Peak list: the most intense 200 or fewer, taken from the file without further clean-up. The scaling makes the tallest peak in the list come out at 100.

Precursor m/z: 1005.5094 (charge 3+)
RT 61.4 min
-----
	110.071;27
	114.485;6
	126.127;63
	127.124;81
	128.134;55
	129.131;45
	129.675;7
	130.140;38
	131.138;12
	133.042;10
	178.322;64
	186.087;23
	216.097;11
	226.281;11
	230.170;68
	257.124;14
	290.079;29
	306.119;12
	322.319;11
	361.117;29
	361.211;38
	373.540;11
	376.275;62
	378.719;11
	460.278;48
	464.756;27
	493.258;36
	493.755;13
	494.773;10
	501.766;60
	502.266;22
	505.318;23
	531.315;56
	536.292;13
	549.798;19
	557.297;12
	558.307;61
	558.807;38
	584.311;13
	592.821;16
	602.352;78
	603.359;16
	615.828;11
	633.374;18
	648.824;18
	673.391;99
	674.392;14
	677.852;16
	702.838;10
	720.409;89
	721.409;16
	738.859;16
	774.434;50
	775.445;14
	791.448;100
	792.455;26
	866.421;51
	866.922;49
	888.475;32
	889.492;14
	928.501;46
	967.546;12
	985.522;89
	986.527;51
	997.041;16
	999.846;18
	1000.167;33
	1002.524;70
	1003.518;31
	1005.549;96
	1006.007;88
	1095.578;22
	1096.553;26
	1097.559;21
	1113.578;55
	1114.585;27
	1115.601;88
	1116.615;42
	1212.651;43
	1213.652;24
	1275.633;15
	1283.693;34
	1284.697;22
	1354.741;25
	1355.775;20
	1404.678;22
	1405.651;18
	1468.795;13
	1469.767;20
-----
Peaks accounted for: 376.275: y1 +K(+229.16), 505.318: y2 +E, 633.374: y3 +Q, 720.409: y4 +S, 791.448: y5 +A, 928.501: y6 +H, 464.756: y6²⁺, 985.522: y7 +G, 493.258: y7²⁺, 1113.578: y8 +Q, 557.297: y8²⁺, 1212.651: y9 +V, 1283.693: y10 +A, 1354.741: y11 +A, 361.211: b1 +(+229.16)-M, 460.278: b2 +V, 531.315: b3 +A, 602.352: b4 +A, 673.391: b5 +A, 774.434: b6 +T, 888.475: b7 +N, 1002.524: b8 +N, 1115.601: b9 +L, 1275.633: b10 +C(+57.02), 1404.678: b11 +E, 1095.578: y8-H2O, 1096.553: y8-NH3, 999.846: parent-NH3³⁺, 186.087: AN internal, 216.097: TN internal, 257.124: AAN internal, 290.079: C(+57.02)E internal, 361.117: C(+57.02)EA internal, 110.071: immonium H, 133.042: immonium C(cam), 230.170: whole tag, 126.127: reporter ion, 127.124: reporter ion, 128.134: reporter ion, 129.131: reporter ion, 130.140: reporter ion, 131.138: reporter ion, 493.755: y7²⁺ isotope, 603.359: b4 isotope, 674.392: b5 isotope, 721.409: y4 isotope, 792.455: y5 isotope, 986.527: y7 isotope, 1097.559: y8-NH3 isotope, 1114.585: y8 isotope, 1213.652: y9 isotope, 1284.697: y10 isotope
Likeliest peptide: (+229.16)-MVAAATNNLC(+57.02)EAANAAVQGHASQEK(+229.16)
Match confidence: 0.99
Precursor mass error: -1.7 ppm; Explained intensity: 68%; Source protein: Talin-1 (TLN1, Q9Y490); Organism: Homo sapiens; Neutral mass: 3013.506 Da; Stretches of unproven order: A12-N14

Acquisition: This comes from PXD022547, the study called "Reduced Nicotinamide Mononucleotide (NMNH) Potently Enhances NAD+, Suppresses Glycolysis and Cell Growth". Source organism: Homo sapiens. Conditions of this sample: material: cultured cells. The peptides come from proteins digested with trypsin. Fragmentation by HCD; spectra measured on Orbitrap Fusion Lumos.